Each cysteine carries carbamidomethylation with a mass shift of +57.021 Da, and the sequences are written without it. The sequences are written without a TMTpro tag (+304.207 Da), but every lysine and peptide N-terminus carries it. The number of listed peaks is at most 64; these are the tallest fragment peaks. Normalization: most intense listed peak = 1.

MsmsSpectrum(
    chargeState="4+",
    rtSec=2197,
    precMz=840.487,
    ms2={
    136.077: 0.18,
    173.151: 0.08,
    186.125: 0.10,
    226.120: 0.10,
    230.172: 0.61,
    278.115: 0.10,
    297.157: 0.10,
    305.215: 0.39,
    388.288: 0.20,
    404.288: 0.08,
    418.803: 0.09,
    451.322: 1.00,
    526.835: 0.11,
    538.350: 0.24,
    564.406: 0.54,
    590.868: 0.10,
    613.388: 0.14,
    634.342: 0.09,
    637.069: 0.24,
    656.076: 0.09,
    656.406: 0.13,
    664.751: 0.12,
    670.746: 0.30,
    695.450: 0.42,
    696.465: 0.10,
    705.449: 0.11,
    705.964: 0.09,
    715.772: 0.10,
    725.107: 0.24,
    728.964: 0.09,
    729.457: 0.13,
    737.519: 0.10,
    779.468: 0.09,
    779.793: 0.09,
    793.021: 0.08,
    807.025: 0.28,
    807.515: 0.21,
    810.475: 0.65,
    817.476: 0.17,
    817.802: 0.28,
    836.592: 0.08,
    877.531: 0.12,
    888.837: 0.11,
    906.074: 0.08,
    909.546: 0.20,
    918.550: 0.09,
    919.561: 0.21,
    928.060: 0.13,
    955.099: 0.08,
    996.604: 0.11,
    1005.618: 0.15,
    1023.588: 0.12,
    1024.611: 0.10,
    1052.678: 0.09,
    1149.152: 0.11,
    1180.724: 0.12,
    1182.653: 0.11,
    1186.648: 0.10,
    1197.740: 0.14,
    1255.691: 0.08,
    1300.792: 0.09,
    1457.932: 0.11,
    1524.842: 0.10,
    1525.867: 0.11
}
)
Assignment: KVSEQKPQATYYNVDMLK
Match probability: 0.99
Lower-ranked matches: nothing close
Elemental formula: C127[13C]28H252N28[15N]8O42S
Calculated monoisotopic mass: 3357.9113 Da
Intensity explained: 63%
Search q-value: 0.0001
Taxon: Mus musculus
Ions assigned:
451.322,y1 +K
564.406,y2 +L
695.450,y3 +M
810.475,y4 +D
909.546,y5 +V
1023.588,y6 +N
1186.648,y7 +Y
737.519,b1 +K
836.592,b2 +V
418.803,b2²⁺
1052.678,b4 +SE
526.835,b4²⁺
1180.724,b5 +Q
590.868,b5²⁺
807.025,b6²⁺ +K
538.350,b6³⁺
919.561,b8²⁺ +PQ
613.388,b8³⁺
955.099,b9²⁺ +A
637.069,b9³⁺
1005.618,b10²⁺ +T
670.746,b10³⁺
725.107,b11³⁺ +Y
779.468,b12³⁺ +Y
817.476,b13³⁺ +N
888.837,b15³⁺ +VD
996.604,b10-H2O²⁺
226.120,int. PQ
278.115,int. YN
297.157,int. PQA
136.077,immonium Y
305.215,intact tag

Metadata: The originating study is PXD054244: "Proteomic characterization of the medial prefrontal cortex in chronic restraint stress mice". The sample was sourced from Mus musculus. Sample details: material: medial prefrontal cortex. Enzyme: trypsin. Instrument: Orbitrap Fusion Lumos.